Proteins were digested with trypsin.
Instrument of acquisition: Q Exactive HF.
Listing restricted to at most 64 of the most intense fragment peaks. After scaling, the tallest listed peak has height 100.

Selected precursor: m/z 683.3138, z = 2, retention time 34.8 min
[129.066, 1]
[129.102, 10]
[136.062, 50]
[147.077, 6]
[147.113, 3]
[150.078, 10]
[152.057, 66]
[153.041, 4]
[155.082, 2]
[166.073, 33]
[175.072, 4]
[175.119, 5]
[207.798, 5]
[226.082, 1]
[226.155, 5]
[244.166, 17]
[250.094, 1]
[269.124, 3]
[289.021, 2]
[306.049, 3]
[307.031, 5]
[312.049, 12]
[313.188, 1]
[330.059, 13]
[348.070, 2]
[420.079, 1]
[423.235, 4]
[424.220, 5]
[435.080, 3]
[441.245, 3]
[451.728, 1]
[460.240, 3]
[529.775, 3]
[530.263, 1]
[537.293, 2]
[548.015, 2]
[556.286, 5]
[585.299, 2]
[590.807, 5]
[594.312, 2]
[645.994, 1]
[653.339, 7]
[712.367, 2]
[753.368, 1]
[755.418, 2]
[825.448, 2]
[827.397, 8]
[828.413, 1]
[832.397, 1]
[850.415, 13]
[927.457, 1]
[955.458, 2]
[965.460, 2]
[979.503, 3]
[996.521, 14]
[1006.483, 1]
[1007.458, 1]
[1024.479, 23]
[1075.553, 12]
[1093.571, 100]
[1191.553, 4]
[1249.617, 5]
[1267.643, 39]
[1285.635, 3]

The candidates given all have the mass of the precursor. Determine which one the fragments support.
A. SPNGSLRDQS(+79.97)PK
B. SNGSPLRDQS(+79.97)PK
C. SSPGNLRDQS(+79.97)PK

C, peptide SSPGNLRDQS(+79.97)PK. Matched b and y ions stand at 5 for A, 5 for B and 7 for C.

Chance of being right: 99%
Fragment assignments:
147.113: y1
244.166: y2
1191.553: y10
175.072: b2
712.367: b7
827.397: b8
955.458: b9
129.102: y1-18
226.155: y2-18
313.188: y3-98
441.245: y4-98
825.448: y7-98
996.521: y9-98
1093.571: y10-98
590.807: y11-98^2+
1024.479: b10-98
147.077: a2
269.124: internal-PGN
653.339: internal-PGNLRD